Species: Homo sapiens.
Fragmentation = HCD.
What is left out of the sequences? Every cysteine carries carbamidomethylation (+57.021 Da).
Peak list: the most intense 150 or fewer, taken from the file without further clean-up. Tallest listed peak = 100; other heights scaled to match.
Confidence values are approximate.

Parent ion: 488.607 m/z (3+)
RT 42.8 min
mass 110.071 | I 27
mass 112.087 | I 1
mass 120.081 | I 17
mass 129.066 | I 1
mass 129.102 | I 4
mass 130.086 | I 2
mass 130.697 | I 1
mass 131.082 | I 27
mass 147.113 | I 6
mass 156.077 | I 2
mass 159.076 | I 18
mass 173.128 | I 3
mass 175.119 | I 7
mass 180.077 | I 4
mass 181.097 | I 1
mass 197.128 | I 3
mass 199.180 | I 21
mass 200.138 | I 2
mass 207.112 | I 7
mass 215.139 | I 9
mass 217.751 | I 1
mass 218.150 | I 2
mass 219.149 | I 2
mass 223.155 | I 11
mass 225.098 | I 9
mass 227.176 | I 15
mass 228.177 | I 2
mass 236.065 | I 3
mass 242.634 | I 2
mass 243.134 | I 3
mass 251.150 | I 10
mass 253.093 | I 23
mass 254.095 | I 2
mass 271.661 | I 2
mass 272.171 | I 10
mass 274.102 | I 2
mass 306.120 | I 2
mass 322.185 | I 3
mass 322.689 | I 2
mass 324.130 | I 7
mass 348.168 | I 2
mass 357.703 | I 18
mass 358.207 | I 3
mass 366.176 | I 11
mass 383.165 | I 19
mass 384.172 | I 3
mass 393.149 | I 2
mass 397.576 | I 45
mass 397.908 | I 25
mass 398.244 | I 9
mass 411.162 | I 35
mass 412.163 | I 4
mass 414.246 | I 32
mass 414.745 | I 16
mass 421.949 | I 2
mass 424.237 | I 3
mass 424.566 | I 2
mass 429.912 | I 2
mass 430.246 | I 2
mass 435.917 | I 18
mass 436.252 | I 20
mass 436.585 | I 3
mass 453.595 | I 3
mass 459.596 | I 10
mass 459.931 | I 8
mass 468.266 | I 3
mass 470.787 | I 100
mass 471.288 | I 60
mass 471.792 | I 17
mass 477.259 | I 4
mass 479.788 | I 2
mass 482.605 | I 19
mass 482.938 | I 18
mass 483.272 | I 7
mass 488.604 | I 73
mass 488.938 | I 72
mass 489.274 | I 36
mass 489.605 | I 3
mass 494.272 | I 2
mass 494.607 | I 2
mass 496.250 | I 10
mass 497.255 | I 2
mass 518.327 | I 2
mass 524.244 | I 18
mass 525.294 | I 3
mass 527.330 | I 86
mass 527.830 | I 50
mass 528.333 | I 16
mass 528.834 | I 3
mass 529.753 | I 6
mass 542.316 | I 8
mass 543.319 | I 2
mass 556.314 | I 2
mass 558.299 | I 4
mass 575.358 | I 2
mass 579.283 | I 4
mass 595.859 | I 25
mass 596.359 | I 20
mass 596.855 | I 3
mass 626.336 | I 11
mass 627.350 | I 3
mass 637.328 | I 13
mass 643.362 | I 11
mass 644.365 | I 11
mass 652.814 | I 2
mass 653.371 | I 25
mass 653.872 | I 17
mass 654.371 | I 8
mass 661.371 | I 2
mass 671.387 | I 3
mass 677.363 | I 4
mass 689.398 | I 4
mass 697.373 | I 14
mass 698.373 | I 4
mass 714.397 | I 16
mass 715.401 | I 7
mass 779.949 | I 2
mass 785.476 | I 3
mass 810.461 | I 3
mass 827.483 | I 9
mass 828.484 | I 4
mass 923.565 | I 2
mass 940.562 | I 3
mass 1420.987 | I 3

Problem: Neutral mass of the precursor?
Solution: 1462.799 Da, where the mass equals 3 times (m/z − 1.00728).

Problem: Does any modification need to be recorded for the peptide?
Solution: Nope.

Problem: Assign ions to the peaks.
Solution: 110.07 imm(H), 112.09 imm(R-NH3), 131.08 a2, 159.08 b2, 175.12 y1, 199.18 int. II-CO, 223.16 int. HI-CO, 225.10 int. DH-CO, 227.18 int. II, 228.18 int. II iso1, 251.15 int. HI, 253.09 int. DH, 254.10 int. DH iso1, 271.66 y5 2+, 272.17 y2, 274.10 b3, 322.19 y6 2+, 322.69 y6 2+ iso1, 324.13 int. ADH, 357.70 y7 2+, 358.21 y7 2+ iso1, 366.18 int. DHI, 383.17 a4, 384.17 a4 iso1, 393.15 b4-H2O, 397.58 y11 3+, 397.91 y11 3+ iso1, 398.24 y11 3+ iso2, 411.16 b4, 412.16 b4 iso1, 414.25 y8 2+, 414.75 y8 2+ iso1, 435.92 y12 3+, 436.25 y12 3+ iso1, 436.59 y12 3+ iso2, 459.60 y13 3+, 459.93 y13 3+ iso1, 468.27 y4-NH3, 470.79 y9 2+, 471.29 y9 2+ iso1, 471.79 y9 2+ iso2, 482.61 parent-H2O 3+, 482.94 parent-H2O 3+ iso1, 483.27 parent-H2O 3+ iso2, 488.60 parent 3+, 488.94 parent 3+ iso1, 489.27 parent 3+ iso2, 489.61 parent 3+ iso3, 496.25 a5, 497.26 a5 iso1, 518.33 y10-H2O 2+, 524.24 b5, 525.29 y5-NH3, 527.33 y10 2+, 527.83 y10 2+ iso1, 528.33 y10 2+ iso2, 528.83 y10 2+ iso3, 542.32 y5, 543.32 y5 iso1, 595.86 y11 2+, 596.36 y11 2+ iso1, 626.34 y6-NH3, 637.33 b6, 643.36 y6, 653.37 y12 2+, 653.87 y12 2+ iso1, 654.37 y12 2+ iso2, 697.37 y7-NH3, 698.37 y7-NH3 iso1, 714.40 y7, 715.40 y7 iso1, 810.46 y8-NH3, 827.48 y8, 828.48 y8 iso1, 940.56 y9

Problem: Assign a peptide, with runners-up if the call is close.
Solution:
1. SADHIIIATGGRPR | 99%